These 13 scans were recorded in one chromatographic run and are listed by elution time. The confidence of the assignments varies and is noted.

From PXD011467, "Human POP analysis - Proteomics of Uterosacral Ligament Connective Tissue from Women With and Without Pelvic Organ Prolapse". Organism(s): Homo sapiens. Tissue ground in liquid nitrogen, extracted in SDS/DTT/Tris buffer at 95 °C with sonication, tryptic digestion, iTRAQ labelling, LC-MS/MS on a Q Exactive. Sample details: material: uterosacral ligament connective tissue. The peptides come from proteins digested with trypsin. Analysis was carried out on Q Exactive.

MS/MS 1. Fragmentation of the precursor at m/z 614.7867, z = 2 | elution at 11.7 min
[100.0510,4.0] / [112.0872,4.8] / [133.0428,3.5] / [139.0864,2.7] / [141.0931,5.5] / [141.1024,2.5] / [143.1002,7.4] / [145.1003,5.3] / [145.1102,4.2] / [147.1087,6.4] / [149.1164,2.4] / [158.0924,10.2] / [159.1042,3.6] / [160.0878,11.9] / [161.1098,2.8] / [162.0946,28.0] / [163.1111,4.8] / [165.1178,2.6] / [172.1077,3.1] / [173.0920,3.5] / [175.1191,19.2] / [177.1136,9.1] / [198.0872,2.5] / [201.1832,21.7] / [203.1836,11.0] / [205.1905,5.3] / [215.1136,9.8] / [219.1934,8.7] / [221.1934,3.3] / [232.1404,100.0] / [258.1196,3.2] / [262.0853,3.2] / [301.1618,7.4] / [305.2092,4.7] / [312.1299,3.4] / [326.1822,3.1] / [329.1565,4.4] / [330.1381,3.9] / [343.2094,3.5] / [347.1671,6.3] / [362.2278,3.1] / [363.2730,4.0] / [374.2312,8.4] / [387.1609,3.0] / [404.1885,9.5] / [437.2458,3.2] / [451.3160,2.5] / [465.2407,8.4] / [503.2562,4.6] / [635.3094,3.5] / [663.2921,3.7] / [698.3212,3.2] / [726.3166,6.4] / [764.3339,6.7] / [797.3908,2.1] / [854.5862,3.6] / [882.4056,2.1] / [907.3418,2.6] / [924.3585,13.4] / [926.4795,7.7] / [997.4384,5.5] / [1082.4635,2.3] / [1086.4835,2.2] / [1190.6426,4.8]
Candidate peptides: {"[+304.2054]-C[+57.0215]TC[+57.0215]VGN[+0.9840]GR": 0.99}
Fragment assignments: {"imm R-NH3": 112.0872, "imm C(cam)": 133.0428, "y1-NH3": 158.0924, "y1": 175.1191, "y2-NH3": 215.1136, "y2": 232.1404, "internal TC[+57.0215]": 262.0853, "y3-H2O": 329.1565, "y3-NH3": 330.1381, "y3": 347.1671, "y4-NH3": 387.1609, "y4": 404.1885, "a1": 437.2458, "b1": 465.2407, "y5": 503.2562, "y6": 663.2921, "a3": 698.3212, "b3": 726.3166, "y7": 764.3339, "b5": 882.4056, "b6": 997.4384}

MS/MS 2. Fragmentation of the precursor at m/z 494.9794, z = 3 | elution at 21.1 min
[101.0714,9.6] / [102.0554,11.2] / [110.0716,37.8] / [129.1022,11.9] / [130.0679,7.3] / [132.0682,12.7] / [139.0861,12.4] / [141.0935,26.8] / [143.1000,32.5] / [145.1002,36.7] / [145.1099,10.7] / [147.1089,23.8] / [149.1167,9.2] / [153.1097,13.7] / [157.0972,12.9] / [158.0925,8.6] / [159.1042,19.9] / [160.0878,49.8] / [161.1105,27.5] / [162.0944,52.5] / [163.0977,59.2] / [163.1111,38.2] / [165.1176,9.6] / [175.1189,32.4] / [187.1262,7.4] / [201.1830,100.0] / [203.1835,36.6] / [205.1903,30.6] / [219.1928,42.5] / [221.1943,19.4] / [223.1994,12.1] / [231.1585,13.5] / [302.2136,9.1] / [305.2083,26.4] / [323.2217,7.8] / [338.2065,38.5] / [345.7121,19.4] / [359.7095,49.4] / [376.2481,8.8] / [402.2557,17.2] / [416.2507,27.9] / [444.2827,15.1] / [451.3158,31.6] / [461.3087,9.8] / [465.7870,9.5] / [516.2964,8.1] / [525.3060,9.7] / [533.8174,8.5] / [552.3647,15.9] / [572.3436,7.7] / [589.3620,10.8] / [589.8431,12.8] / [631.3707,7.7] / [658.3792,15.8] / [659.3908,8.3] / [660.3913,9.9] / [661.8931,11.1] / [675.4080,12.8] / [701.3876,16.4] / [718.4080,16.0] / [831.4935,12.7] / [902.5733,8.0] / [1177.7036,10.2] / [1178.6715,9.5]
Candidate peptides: {"[+304.2054]-RQELVTK[+304.2054] isolated at M+1": 0.98}
Fragment assignments: {"imm Q": 101.0714, "imm E": 102.0554, "b1++": 231.1585, "tag ion": 305.2083, "b3++": 359.7095, "b4++": 416.2507, "y1": 451.3158, "b1": 461.3087, "b5++": 465.7870, "y2": 552.3647, "b2-NH3": 572.3436, "b2": 589.3620, "b3-NH3": 701.3876, "b3": 718.4080, "b4": 831.4935}

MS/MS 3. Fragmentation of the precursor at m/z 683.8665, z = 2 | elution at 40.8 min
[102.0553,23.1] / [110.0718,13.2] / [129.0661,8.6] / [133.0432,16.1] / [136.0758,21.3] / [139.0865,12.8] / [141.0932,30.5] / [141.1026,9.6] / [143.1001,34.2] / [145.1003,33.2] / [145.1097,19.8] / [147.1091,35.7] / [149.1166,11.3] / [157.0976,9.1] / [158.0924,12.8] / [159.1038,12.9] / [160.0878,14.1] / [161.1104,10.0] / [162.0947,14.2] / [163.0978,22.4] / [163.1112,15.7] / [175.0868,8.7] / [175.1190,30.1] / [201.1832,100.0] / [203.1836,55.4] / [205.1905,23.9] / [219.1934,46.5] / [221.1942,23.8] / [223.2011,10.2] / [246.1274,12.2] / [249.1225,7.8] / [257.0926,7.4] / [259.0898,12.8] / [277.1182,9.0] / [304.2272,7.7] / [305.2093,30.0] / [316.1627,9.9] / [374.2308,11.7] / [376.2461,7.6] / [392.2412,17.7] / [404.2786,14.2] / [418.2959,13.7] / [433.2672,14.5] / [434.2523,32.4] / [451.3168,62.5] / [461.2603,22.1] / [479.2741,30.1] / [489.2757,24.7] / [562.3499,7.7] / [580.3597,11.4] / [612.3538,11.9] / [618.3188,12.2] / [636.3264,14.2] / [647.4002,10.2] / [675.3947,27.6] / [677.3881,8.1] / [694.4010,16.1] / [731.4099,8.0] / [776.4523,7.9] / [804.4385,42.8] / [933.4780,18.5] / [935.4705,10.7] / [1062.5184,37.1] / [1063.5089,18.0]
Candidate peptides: {"[+304.2054]-EW[+15.9949]IEGVTGR": 0.40}
Fragment assignments: {"imm E": 102.0553, "y1-NH3": 158.0924, "y1": 175.1190, "tag ion": 305.2093, "y3-NH3": 316.1627, "b1": 434.2523, "y5": 489.2757, "y6": 618.3188, "b2": 636.3264, "y7": 731.4099, "y8": 933.4780, "b5": 935.4705}

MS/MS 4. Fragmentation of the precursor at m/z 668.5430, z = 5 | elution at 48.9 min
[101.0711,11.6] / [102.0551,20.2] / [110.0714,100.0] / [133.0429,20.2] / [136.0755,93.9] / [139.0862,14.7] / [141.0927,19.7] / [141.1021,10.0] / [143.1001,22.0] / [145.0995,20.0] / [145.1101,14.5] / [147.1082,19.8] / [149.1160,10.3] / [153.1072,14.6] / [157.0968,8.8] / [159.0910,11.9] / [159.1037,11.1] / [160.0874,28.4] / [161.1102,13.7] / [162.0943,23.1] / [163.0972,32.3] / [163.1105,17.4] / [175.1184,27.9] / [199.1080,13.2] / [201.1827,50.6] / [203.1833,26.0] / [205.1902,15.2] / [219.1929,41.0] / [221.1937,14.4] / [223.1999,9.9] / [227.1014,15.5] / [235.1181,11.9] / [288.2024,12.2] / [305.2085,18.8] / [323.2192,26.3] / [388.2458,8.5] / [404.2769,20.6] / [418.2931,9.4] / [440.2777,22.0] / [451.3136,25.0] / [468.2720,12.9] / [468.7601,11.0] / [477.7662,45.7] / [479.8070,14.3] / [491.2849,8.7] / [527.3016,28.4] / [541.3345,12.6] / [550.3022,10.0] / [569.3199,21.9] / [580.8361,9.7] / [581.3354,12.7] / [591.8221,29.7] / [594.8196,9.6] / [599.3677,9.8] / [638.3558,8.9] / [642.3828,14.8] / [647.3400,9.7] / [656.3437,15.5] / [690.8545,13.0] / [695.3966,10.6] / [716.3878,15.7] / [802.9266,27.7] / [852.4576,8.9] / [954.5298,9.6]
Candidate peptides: {"[+304.2054]-VHTPSGAVEEC[+57.0215]YVSELDSDK[+304.2054]HTIR isolated at M+1": 0.99}
Fragment assignments: {"imm E": 102.0551, "imm H": 110.0714, "imm C(cam)": 133.0429, "imm Y": 136.0755, "y1": 175.1184, "y2": 288.2024, "b1": 404.2769, "b7-H2O++": 468.7601, "b7++": 477.7662, "y5++": 479.8070, "b8++": 527.3016, "b2": 541.3345, "y7++": 580.8361, "y7++ isotope": 581.3354, "b9++": 591.8221, "y8++": 638.3558, "b3": 642.3828, "b10-H2O++": 647.3400, "b10++": 656.3437, "y11++": 802.9266, "y12++": 852.4576, "b7": 954.5298}

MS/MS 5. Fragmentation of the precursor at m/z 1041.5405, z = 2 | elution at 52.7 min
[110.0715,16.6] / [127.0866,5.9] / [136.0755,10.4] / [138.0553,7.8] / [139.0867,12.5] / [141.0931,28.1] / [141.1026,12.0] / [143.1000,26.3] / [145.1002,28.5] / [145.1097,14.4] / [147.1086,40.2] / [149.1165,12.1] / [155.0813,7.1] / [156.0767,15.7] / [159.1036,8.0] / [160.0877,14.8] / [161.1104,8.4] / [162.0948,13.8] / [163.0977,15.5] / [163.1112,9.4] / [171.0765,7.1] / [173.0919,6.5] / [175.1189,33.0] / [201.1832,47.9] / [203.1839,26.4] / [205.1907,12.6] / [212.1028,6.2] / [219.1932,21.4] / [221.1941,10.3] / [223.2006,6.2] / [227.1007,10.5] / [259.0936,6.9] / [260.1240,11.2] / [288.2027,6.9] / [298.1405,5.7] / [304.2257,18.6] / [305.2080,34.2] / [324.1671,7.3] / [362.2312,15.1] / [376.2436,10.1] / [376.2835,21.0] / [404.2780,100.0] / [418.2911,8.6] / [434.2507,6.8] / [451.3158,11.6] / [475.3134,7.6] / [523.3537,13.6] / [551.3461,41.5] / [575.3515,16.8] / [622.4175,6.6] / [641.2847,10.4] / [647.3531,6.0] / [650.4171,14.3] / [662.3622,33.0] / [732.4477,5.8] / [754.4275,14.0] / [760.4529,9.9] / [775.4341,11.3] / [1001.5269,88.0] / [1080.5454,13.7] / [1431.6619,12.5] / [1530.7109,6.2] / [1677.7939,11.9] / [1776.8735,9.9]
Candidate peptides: {"[+304.2054]-VFVGEEDPEAESVTLR isolated at M+1": 0.99}
Fragment assignments: {"y1": 175.1189, "y2": 288.2027, "internal PEA": 298.1405, "a1": 376.2835, "b1": 404.2780, "a2": 523.3537, "b2": 551.3461, "y5": 575.3515, "a3": 622.4175, "b3": 650.4171, "y7": 775.4341, "y9": 1001.5269, "b7": 1080.5454, "y13": 1431.6619, "y14": 1530.7109, "y15": 1677.7939}

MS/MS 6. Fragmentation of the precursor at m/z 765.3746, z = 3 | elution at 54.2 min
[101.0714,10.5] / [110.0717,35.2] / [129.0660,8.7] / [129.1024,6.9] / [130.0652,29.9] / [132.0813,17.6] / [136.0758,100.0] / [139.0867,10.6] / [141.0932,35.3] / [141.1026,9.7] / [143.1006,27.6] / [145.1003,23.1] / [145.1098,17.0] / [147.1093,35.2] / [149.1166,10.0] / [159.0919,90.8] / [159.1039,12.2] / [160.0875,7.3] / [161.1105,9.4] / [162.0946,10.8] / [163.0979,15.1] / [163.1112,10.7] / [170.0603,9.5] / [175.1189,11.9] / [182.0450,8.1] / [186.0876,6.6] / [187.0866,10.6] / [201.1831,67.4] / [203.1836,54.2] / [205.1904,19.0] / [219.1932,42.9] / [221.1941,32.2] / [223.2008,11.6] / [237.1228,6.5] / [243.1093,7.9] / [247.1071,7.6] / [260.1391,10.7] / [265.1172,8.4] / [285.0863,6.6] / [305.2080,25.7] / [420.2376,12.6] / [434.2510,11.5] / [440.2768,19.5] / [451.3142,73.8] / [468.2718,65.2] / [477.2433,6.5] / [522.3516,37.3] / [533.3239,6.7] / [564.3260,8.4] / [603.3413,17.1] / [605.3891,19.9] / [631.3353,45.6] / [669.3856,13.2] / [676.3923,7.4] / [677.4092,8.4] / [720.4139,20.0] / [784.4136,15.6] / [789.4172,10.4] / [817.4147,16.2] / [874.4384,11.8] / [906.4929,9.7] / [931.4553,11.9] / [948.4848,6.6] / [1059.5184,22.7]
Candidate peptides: {"[+304.2054]-YYWGGQYTWDM[+15.9949]AK[+304.2054] isolated at M+1": 0.99}
Fragment assignments: {"imm Q": 101.0714, "imm Y": 136.0758, "imm W": 159.0919, "internal GQ": 186.0876, "internal YT-CO": 237.1228, "internal GGQ": 243.1093, "internal YT-H2O": 247.1071, "internal YT": 265.1172, "tag ion": 305.2080, "a1": 440.2768, "y1": 451.3142, "b1": 468.2718, "y2": 522.3516, "a2": 603.3413, "y3-CH4SO": 605.3891, "b2": 631.3353, "y3": 669.3856, "y4-CH4SO": 720.4139, "y4": 784.4136, "a3": 789.4172, "b3": 817.4147, "b4": 874.4384, "y5-CH4SO": 906.4929, "b5": 931.4553, "b6": 1059.5184}

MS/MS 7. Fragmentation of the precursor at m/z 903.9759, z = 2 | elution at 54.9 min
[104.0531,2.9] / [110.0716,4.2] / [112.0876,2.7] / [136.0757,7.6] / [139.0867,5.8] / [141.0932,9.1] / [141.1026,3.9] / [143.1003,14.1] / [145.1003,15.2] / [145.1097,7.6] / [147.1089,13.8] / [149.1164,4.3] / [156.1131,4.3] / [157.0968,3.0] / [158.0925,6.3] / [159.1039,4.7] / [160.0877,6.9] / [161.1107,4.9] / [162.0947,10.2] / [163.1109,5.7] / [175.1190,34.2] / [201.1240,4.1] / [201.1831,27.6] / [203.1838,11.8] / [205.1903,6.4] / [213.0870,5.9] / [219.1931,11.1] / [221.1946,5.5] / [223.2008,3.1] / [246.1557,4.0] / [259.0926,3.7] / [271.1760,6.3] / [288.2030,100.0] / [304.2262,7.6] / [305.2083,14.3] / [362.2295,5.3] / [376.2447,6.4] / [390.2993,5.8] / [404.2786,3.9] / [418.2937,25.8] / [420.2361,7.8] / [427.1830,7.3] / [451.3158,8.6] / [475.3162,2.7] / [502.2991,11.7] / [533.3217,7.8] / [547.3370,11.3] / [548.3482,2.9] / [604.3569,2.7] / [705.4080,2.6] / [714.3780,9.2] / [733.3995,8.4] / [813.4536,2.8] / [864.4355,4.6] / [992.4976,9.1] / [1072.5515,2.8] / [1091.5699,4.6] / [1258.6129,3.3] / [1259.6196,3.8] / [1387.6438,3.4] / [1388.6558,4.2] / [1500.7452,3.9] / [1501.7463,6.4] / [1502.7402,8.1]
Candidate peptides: {"[+304.2054]-IEGEMQVPDVDIR isolated at M+2": 0.99}
Fragment assignments: {"imm M": 104.0531, "imm R-NH3": 112.0876, "y1-NH3": 158.0925, "y1": 175.1190, "internal PD": 213.0870, "y2-NH3": 271.1760, "y2": 288.2030, "a1": 390.2993, "b1": 418.2937, "internal PDVD": 427.1830, "y4": 502.2991, "b2": 547.3370, "b3": 604.3569, "a4": 705.4080, "y6": 714.3780, "b4": 733.3995, "y7": 813.4536, "b5": 864.4355, "b6": 992.4976, "y9": 1072.5515, "b7": 1091.5699, "y11": 1258.6129, "y11 isotope": 1259.6196, "y12": 1387.6438, "y12 isotope": 1388.6558, "b11-NH3": 1500.7452, "b11-NH3 isotope": 1501.7463, "b11-NH3 2nd isotope": 1502.7402}

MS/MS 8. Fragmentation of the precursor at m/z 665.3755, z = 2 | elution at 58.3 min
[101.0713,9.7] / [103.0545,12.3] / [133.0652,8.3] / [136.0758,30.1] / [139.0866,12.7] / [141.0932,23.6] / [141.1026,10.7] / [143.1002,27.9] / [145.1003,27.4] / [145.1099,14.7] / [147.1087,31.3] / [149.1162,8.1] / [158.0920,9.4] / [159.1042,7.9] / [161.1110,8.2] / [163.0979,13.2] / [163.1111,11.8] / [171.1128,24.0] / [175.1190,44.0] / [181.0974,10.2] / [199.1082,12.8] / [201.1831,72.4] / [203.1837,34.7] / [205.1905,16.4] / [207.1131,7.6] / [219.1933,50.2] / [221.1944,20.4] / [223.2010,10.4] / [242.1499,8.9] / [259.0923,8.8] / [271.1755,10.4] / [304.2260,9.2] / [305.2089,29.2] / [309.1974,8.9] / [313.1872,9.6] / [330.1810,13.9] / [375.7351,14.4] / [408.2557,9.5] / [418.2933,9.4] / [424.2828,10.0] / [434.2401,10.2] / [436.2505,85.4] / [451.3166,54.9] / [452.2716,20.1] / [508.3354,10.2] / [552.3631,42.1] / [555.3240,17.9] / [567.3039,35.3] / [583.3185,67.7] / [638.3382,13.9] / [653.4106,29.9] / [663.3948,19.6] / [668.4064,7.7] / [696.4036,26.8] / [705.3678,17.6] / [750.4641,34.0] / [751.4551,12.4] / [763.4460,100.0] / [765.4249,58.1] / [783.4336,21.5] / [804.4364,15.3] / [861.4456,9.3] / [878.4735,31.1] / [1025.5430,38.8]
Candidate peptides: {"[+304.2054]-FN[+0.9840]ALQYLR": 0.99}
Fragment assignments: {"imm Q": 101.0713, "imm Y": 136.0758, "y1-NH3": 158.0920, "y1": 175.1190, "y2-NH3": 271.1755, "internal ALQ": 313.1872, "a1": 424.2828, "y3-NH3": 434.2401, "b2": 567.3039, "y6": 763.4460, "y7-NH3": 861.4456, "y7": 878.4735}

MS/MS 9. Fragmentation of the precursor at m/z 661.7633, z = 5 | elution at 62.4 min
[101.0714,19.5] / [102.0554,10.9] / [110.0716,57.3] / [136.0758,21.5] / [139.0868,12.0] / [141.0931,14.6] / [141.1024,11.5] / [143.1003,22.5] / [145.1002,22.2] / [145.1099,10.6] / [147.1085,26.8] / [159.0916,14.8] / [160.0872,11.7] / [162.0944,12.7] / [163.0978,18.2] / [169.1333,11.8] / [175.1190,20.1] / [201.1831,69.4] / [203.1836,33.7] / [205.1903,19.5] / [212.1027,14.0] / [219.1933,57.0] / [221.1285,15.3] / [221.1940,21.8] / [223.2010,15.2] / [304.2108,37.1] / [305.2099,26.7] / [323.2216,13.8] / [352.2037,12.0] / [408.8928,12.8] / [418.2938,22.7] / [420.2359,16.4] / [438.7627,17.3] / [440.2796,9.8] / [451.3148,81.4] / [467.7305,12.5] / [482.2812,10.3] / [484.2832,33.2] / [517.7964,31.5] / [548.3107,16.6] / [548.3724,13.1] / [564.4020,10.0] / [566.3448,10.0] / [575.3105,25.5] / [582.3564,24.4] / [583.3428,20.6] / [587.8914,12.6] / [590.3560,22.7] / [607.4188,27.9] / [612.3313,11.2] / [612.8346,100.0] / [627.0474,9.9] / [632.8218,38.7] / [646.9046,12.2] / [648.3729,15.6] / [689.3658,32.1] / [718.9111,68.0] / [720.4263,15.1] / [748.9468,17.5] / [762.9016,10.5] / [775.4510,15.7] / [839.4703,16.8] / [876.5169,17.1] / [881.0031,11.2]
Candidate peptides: {"[+304.2054]-DK[+304.2054]DQEVLLQTFLDDASPGDK[+304.2054]R isolated at M+2": 0.95, "[+304.2054]-DK[+304.2054]DQEVLLQ[+0.9840]TFLDDASPGDK[+304.2054]R isolated at M+1": 0.05}
Fragment assignments, taking the likeliest candidate: {"imm Q": 101.0714, "imm E": 102.0554, "y1": 175.1190, "y2++": 304.2108, "tag ion": 305.2099, "b1": 420.2359, "y5++": 438.7627, "y6++": 482.2812, "b3++": 484.2832, "y7++": 517.7964, "b4++": 548.3107, "y8++": 575.3105, "y2": 607.4188, "b5++": 612.8346, "y9++": 632.8218, "y10++": 689.3658, "b7++": 718.9111, "y11++": 762.9016, "b8++": 775.4510, "b9++": 839.4703, "y5": 876.5169, "b10-H2O++": 881.0031}

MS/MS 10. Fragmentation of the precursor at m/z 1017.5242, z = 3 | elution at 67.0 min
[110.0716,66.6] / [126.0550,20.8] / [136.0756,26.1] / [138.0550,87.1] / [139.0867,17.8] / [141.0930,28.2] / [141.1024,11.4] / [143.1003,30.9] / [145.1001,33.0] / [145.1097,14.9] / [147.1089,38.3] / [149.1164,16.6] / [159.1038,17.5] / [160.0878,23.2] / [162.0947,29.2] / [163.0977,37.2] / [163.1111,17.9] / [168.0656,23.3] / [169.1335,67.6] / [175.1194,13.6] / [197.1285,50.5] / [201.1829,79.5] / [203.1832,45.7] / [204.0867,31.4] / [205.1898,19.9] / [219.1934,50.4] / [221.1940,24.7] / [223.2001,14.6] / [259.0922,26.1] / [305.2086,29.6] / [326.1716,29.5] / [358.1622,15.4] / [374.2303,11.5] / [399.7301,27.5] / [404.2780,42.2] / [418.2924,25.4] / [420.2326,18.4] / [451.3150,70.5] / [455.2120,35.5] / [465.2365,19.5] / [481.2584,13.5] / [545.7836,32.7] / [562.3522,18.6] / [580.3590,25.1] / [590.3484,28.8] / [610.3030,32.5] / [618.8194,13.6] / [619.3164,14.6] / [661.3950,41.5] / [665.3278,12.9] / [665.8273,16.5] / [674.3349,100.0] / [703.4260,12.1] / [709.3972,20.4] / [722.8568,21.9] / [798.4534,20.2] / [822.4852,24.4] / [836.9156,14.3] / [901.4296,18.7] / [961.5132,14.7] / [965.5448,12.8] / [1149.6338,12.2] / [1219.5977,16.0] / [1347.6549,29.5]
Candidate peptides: {"[+304.2054]-VWAHYEEQPVEEVMPVLEEK[+304.2054] isolated at M+1": 0.99}
Fragment assignments: {"imm H": 110.0716, "imm Y": 136.0756, "tag ion": 305.2086, "internal PVE": 326.1716, "b4++": 399.7301, "b1": 404.2780, "y1": 451.3150, "internal PVEE": 455.2120, "b5++": 481.2584, "b6++": 545.7836, "y2-H2O": 562.3522, "y2": 580.3590, "b2": 590.3484, "b7++": 610.3030, "b3": 661.3950, "b8-H2O++": 665.3278, "b8-NH3++": 665.8273, "b8++": 674.3349, "y3": 709.3972, "b9++": 722.8568, "b4": 798.4534, "y4": 822.4852, "b11++": 836.9156, "b12++": 901.4296, "b5": 961.5132, "y7": 1149.6338, "b7": 1219.5977, "b8": 1347.6549}

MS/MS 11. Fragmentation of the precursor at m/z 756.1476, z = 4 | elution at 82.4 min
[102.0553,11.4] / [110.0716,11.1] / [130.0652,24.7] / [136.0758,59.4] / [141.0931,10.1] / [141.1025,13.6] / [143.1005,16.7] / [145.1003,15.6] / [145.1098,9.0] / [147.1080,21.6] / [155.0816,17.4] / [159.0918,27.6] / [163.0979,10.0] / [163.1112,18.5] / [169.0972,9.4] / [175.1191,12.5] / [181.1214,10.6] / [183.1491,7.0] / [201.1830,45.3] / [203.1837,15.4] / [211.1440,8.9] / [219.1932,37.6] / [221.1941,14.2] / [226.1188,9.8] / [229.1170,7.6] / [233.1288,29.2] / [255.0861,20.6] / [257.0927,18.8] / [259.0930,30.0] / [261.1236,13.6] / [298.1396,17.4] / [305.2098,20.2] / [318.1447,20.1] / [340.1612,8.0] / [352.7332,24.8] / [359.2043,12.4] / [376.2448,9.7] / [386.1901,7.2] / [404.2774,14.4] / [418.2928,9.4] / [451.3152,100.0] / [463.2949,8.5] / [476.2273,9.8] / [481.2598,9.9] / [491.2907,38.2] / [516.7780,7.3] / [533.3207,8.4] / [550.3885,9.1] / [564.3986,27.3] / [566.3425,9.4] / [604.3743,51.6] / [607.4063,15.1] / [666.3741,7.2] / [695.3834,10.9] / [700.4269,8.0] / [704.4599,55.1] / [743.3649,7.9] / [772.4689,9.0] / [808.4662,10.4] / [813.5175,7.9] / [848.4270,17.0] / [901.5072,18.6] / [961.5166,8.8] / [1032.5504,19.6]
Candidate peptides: {"[+304.2054]-WLPAEYEDGFSLPYGWTPGVK[+304.2054] isolated at M+1": 0.90}
Fragment assignments: {"imm E": 102.0553, "imm Y": 136.0758, "imm W": 159.0918, "internal PAE": 298.1396, "tag ion": 305.2098, "internal PYG": 318.1447, "y4++": 352.7332, "y1": 451.3152, "a1": 463.2949, "b1": 491.2907, "y2": 550.3885, "b2": 604.3743, "y3": 607.4063, "y4": 704.4599, "b4": 772.4689, "b5": 901.5072}

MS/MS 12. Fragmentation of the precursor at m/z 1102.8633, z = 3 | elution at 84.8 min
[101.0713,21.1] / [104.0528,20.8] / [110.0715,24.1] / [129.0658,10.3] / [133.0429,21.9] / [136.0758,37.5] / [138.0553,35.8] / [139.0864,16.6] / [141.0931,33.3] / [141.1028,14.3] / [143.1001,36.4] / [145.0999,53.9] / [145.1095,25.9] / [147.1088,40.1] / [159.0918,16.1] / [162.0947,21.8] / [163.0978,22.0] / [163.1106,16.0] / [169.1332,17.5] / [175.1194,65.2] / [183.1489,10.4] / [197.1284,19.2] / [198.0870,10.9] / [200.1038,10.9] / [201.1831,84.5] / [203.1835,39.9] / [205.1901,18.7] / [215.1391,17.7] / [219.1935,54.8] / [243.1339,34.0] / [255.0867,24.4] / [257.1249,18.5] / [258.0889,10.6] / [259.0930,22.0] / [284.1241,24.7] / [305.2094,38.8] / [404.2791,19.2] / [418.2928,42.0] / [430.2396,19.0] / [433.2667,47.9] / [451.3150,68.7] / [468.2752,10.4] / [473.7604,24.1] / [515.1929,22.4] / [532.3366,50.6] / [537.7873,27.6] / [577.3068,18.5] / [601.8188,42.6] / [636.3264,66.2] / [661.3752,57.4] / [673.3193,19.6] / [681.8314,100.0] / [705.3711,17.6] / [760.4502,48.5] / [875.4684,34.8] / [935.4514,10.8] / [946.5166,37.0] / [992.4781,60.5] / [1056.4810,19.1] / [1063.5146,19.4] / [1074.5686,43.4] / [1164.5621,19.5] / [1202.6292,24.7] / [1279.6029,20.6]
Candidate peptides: {"[+304.2054]-QVEVDAQQC[+57.0215]MLEILDTAGTEQFTAM[+15.9949]R isolated at M+2": 0.85}
Fragment assignments: {"imm Q": 101.0713, "imm M": 104.0528, "imm C(cam)": 133.0429, "y1": 175.1194, "tag ion": 305.2094, "y4-CH4SO": 430.2396, "b1": 433.2667, "b2": 532.3366, "y5-CH4SO": 577.3068, "b3": 661.3752, "b4": 760.4502, "b5": 875.4684, "y8-CH4SO": 935.4514, "b6": 946.5166, "y9-CH4SO": 992.4781, "y9": 1056.4810, "y10-CH4SO": 1063.5146, "b7": 1074.5686, "y11-CH4SO": 1164.5621, "b8": 1202.6292}

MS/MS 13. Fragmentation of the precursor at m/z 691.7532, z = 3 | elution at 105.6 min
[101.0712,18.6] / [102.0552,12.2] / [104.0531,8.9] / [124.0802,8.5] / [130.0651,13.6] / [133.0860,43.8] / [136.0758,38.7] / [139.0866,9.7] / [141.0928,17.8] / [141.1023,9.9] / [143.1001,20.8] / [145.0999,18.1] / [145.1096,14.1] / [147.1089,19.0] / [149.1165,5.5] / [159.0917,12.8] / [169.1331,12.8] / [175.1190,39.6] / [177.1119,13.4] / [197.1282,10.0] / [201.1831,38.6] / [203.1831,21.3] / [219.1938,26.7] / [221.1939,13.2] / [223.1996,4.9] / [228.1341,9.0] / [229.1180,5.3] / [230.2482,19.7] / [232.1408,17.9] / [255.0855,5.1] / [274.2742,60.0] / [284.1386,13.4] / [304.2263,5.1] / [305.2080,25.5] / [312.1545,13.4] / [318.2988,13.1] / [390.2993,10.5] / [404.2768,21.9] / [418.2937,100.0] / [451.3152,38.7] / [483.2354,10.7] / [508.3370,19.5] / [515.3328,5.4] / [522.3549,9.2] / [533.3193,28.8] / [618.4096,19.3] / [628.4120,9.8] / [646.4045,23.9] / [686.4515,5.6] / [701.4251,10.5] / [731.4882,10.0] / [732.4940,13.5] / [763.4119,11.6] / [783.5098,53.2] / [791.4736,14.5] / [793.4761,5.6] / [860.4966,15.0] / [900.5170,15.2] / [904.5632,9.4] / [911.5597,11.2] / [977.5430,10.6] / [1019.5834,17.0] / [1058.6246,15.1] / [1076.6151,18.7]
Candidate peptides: {"[+304.2054]-LPWAQLFQPTIALLR isolated at M+2": 0.99}
Fragment assignments: {"imm Q": 101.0712, "imm W": 159.0917, "y1": 175.1190, "tag ion": 305.2080, "a1": 390.2993, "b1": 418.2937, "internal PWAQ": 483.2354, "y6": 686.4515, "b3": 701.4251, "y7": 783.5098, "b5": 900.5170, "y8": 911.5597, "y9": 1058.6246}